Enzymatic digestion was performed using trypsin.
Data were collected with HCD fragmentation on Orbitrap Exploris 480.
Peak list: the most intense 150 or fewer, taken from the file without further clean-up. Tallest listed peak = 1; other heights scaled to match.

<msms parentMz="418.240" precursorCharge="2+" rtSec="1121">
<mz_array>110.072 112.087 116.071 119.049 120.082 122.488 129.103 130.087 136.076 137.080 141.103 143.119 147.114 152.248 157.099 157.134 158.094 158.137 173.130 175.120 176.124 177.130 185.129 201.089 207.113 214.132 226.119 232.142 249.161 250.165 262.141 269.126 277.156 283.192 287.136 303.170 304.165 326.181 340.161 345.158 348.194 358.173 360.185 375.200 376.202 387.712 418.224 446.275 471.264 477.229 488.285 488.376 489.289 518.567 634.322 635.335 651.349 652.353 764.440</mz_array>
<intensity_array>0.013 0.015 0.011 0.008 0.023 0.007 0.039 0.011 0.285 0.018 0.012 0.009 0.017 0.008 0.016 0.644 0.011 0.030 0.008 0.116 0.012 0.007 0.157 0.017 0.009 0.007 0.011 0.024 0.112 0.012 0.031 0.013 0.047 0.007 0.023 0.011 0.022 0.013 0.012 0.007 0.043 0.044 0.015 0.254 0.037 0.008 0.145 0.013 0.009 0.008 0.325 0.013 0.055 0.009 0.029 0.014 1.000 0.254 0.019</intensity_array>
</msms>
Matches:
1. AIYLAER - 99%
Modifications: none; Elemental formula: C38H62N10O11; Monoisotopic mass: 834.4600 Da; Bond coverage: 6 of 6
Annotated peaks: 175.120 = y1 +R, 304.165 = y2 +E, 375.200 = y3 +A, 488.285 = y4 +L, 651.349 = y5 +Y, 326.181 = y5++, 764.440 = y6 +I, 185.129 = b2 +AI, 348.194 = b3 +Y, 158.094 = y1-NH3, 287.136 = y2-NH3, 358.173 = y3-NH3, 634.322 = y5-NH3, 157.134 = a2, 201.089 = internal-AE, 249.161 = internal-IY-CO, 277.156 = internal-IY, 112.087 = Imm-R-NH3, 136.076 = Imm-Y, 137.080 = Imm-Y 13C, 158.137 = a2 13C, 176.124 = y1 13C, 250.165 = internal-IY-CO 13C, 376.202 = y3 13C, 489.289 = y4 13C, 652.353 = y5 13C